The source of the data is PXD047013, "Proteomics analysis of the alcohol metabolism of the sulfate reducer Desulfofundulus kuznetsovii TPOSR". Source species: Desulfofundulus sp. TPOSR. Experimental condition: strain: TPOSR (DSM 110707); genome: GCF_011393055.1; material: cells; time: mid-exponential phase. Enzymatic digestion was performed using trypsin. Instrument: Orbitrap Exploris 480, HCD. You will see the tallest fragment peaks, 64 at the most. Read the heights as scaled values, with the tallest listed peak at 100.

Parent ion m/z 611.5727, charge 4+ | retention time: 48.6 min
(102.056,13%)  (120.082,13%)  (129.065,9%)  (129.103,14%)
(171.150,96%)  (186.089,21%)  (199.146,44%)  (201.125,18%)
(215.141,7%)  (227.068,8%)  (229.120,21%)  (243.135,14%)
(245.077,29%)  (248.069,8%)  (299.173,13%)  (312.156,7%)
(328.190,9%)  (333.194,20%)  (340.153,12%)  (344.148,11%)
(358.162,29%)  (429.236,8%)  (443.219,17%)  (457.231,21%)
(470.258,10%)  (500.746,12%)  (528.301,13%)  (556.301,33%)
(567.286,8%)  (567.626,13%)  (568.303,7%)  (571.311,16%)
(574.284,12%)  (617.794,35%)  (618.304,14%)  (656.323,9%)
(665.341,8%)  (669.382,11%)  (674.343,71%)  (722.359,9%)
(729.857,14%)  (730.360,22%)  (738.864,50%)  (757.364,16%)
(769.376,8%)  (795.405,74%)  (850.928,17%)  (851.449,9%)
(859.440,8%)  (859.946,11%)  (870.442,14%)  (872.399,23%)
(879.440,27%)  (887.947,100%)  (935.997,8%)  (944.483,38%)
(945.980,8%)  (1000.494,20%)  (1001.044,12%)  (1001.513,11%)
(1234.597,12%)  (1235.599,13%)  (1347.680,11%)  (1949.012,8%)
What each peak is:
333.194 y2
470.258 y3
571.311 y4
757.364 y6
872.399 y7
1000.494 y8
500.746 y8++
574.284 y9++
1234.597 y10
617.794 y10++
1347.680 y11
674.343 y11++
738.864 y12++
795.405 y13++
859.440 y14++
887.947 y15++
944.483 y16++
1001.044 y17++
199.146 b2
328.190 b3
443.219 b4
556.301 b5
669.382 b6
129.103 y1-H2O
665.341 y11-H2O++
729.857 y12-H2O++
730.360 y12-NH3++
850.928 y14-NH3++
879.440 y15-NH3++
171.150 a2
186.089 int(GQ)
201.125 int(LS)
215.141 int(LE-CO)
227.068 int(ED-H2O)
229.120 int(VE)
243.135 int(LE)
245.077 int(ED)
299.173 int(LGQ)
340.153 int(EDL-H2O)
344.148 int(VED)
358.162 int(EDL)
457.231 int(VEDL)
102.056 immonium E
120.082 immonium F
859.946 y14++ isotope
1235.599 y10 isotope
Top candidate: VVEDLLGQLELSFKDGETHWK
ID confidence: very high, 99%
Alternatives: none found
Mods: none | Theoretical neutral mass: 2442.2431 Da | Matched intensity: 87% | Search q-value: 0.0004 | Measured neutral mass: 2442.262 Da